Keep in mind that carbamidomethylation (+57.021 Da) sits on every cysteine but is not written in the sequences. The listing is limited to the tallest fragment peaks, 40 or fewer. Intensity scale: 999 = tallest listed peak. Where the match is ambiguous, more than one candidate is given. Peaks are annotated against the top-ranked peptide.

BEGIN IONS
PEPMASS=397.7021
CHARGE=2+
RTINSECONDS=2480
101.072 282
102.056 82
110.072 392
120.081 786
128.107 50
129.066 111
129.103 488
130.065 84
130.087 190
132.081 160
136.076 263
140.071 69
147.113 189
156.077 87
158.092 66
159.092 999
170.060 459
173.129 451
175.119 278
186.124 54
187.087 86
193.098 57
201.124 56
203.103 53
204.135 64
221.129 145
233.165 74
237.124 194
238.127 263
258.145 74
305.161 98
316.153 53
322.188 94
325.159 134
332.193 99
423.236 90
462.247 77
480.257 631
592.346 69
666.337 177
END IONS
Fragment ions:
m/z 175.119: y1
m/z 322.188: y2
m/z 423.236: y3
m/z 480.257: y4
m/z 666.337: y5
m/z 129.066: b2
m/z 158.092: y1-NH3
m/z 305.161: y2-NH3
m/z 462.247: y4-H2O
m/z 325.159: y5-NH3^2+
m/z 101.072: a2
m/z 120.081: F immonium
m/z 159.092: W immonium
Match: GAWGTFR [0.99]
Modified residues: none; Calculated mass: 793.3871 Da; Mass error: +3.2 ppm; Backbone bonds with an ion: 5 of 6; From protein: Fatty acid synthase (FASN, F7DDN1); Residues: 1591-1597; Observed mass: 793.390 Da; Specificity: one end was not made by the enzyme; Stretches of unproven order: G1-A2

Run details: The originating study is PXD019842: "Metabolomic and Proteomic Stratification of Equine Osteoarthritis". The sample originates from Equus caballus. Experimental condition: material: synovial fluid; extract: ProteoMiner depleted. The protein sample was treated with trypsin for digestion. Spectrometer: Q Exactive.